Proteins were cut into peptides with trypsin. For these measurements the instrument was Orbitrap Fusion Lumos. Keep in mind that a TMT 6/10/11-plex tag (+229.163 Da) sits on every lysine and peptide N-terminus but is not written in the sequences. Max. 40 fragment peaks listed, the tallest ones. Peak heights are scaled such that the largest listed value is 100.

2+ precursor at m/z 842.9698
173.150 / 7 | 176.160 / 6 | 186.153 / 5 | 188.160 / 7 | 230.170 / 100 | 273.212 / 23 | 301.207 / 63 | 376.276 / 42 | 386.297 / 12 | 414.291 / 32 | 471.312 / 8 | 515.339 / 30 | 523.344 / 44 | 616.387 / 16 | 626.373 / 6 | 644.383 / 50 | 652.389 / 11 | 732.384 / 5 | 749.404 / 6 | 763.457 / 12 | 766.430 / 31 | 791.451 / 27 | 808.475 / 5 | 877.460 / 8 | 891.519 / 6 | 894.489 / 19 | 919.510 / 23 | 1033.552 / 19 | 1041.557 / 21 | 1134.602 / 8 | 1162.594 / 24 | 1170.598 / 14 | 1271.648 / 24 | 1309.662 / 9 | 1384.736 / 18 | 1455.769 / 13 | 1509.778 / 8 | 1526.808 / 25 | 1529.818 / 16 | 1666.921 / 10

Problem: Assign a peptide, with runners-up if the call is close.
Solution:
1. ALTEFQNEFK | very high

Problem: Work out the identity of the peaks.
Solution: y1 376.276, y2 523.344, y3 652.389, y4 766.430, y5 894.489, y6 1041.557, y7 1170.598, y8 1271.648, y9 1384.736, b1 301.207, b2 414.291, b3 515.339, b4 644.383, b5 791.451, b6 919.510, b7 1033.552, b8 1162.594, b9 1309.662, y4-NH3 749.404, y5-NH3 877.460, b4-H2O 626.373, a1 273.212, a2 386.297, a4 616.387, a5 763.457, a6 891.519, a8 1134.602, tag ion 230.170

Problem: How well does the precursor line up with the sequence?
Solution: Against the calculated m/z of 842.9692, the error is +0.8 ppm.

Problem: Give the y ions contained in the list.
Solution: y1, y2, y3, y4, y5, y6, y7, y8 and y9.

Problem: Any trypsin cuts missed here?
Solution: No missed cleavages.